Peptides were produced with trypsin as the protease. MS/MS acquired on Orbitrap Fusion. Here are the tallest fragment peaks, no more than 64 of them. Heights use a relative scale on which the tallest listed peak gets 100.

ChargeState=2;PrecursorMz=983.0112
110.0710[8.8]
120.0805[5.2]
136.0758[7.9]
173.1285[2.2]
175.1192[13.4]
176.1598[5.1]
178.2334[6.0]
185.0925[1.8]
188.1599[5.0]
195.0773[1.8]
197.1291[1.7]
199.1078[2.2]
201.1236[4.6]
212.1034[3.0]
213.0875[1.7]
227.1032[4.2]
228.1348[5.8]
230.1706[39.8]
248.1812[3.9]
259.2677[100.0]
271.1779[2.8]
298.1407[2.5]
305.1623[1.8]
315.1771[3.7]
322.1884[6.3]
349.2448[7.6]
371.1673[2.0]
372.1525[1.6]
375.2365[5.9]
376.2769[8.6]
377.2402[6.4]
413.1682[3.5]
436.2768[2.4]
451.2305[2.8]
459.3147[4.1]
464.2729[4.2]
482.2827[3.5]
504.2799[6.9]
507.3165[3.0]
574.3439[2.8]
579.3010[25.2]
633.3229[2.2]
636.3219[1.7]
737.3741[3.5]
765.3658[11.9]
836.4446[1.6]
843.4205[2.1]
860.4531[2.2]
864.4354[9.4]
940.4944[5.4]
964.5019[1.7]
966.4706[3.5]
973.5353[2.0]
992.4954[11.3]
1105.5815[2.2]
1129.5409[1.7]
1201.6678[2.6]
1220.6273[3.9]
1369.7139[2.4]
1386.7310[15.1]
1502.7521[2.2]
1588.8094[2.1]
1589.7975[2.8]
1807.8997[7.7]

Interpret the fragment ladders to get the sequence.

Converting the precursor at m/z 983.0112 (2+) to neutral mass gives 1964.008 Da.

y ions, from the C-terminus, starting at water plus a proton (19.018):
y1 175.1192: +156.1014 = R
y3 375.2365: +200.1173 = a gap that fits L/I + S, or T + V (order open)
y4 504.2799: +129.0434 = E
y5 633.3229: +129.0430 = E
y7 860.4531: +227.1302 = a gap that fits A + R, or L/I + N, or Q + V (order open)
y8 973.5353: +113.0822 = L/I
y? 1386.7310: +413.1957 = a gap that this step does not resolve
The gap from the last y ion to the whole peptide (MH+) is 578.28, which corresponds to a gap that this step does not resolve

Stepping through the b ions from the N-terminus, beginning from a proton (1.007):
b1 377.2402: +376.2329 = F with the terminal +229.16
b2 464.2729: +87.0327 = S
b3 579.3010: +115.0281 = D
b4 636.3219: +57.0209 = G
b5 765.3658: +129.0439 = E
b6 864.4354: +99.0696 = V
b7 992.4954: +128.0600 = Q
b8 1105.5815: +113.0861 = L/I

Combined: [+229.1629]-FSDGEVQL[227.1302]EE[200.1173]R. These steps give only the mass of each gap. Mass does not tell L from I, so L stands for either.

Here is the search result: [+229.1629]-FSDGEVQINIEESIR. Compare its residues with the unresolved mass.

227.1302: NI, 227.127 by calculation
200.1173: SI, 200.116 by calculation
Its calculated mass is 1964.005 Da, and the precursor gives 1964.008.

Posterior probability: 0.99
Peak labels:
y1+: 175.1192
y3+: 375.2365
y4+: 504.2799
y5+: 633.3229
y7+: 860.4531
y8+: 973.5353
y12+: 1386.7310
b1+: 377.2402
b2+: 464.2729
b3+: 579.3010
b4+: 636.3219
b5+: 765.3658
b6+: 864.4354
b7+: 992.4954
b8+: 1105.5815
y2-NH3+: 271.1779
y7-NH3+: 843.4205
y12-NH3+: 1369.7139
a1+: 349.2448
a2+: 436.2768
a5+: 737.3741
a6+: 836.4446
a7+: 964.5019
imm. F: 120.0805
tag ion: 230.1706